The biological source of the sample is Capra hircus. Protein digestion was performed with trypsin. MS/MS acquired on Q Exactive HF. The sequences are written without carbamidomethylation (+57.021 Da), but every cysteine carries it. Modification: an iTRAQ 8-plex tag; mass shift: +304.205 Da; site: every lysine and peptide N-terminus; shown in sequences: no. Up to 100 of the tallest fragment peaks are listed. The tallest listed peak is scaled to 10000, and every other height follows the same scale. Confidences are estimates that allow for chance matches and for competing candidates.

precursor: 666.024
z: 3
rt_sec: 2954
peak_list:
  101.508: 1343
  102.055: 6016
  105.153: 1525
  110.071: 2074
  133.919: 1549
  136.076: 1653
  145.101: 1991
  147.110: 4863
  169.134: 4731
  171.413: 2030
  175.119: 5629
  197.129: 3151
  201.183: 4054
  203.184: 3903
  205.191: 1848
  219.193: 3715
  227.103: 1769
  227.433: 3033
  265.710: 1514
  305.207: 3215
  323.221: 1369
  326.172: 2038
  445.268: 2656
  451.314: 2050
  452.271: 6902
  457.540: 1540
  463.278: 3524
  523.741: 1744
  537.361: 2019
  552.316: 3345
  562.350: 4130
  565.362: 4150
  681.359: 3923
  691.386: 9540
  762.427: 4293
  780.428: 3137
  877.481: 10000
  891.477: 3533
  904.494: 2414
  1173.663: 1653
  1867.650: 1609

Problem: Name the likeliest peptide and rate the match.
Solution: GTVEAELDPVEYTLR [secure]

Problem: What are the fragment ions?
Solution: 102.055 is Imm-E; 136.076 is Imm-Y; 169.134 is internal PV-28; 175.119 is y(1); 197.129 is internal PV; 326.172 is internal LDP; 445.268 is b(2)-18; 463.278 is b(2); 552.316 is y(4); 562.350 is b(3); 681.359 is y(5); 691.386 is b(4); 762.427 is b(5); 780.428 is y(6); 877.481 is y(7); 891.477 is b(6)

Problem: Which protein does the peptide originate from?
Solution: Ribonuclease P protein subunit p20 (POP7, A0A452EGR8), residues 9 to 23.

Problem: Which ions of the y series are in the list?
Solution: y1, y4, y5, y6 and y7.